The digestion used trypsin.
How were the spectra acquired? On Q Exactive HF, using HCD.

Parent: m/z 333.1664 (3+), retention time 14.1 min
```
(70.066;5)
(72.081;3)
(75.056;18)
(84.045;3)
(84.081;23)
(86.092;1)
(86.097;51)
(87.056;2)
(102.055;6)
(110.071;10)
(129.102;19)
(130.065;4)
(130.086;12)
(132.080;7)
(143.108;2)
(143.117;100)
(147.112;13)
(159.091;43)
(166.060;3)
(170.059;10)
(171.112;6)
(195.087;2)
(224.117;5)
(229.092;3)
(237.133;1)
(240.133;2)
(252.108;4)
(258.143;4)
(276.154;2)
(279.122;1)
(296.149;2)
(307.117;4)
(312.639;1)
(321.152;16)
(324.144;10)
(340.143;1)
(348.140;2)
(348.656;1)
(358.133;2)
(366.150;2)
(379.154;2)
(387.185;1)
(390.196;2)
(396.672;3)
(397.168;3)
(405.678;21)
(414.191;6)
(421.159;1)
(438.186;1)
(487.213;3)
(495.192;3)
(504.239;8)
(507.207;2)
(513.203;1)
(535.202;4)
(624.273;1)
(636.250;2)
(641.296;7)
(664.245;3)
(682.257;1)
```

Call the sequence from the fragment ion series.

With a charge of 3+, the precursor at m/z 333.1664 amounts to 996.477 Da as a neutral molecule.

For the y series, read from the C-terminus and start from water plus a proton (19.018):
y1 147.112: +128.094 = K
y2 276.154: +129.042 = E
y3 390.196: +114.042 = N
y4 504.239: +114.043 = N
y5 641.296: +137.057 = H
From the end of the y ladder to the whole peptide (MH+): 356.19 = a stretch of undetermined residues

These singly charged ions give only part of the sequence: <gap 356.19>HNNEK.

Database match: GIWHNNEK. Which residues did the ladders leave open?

GIW weighs 356.185, for the gap of 356.19.
Its calculated mass is 996.478 Da, and the precursor gives 996.477.

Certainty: secure, 99%
Matched peaks:
84.045	E-H2O immonium
84.081	K-NH3 immonium
86.097	L/I immonium
87.056	N immonium
102.055	E immonium
110.071	H immonium
129.102	y1-H2O
130.086	y1-NH3
143.117	a2
147.112	y1
159.091	W immonium
171.112	b2
229.092	int NN
252.108	int HN
258.143	y2-H2O
276.154	y2
296.149	int WH-CO
312.639	y5-NH3++
321.152	y5++
324.144	int WH
358.133	int NNE
366.150	int HNN
390.196	y3
405.678	y6-NH3++
414.191	y6++
438.186	int WHN
487.213	y4-NH3
495.192	int HNNE
504.239	y4
624.273	y5-NH3
641.296	y5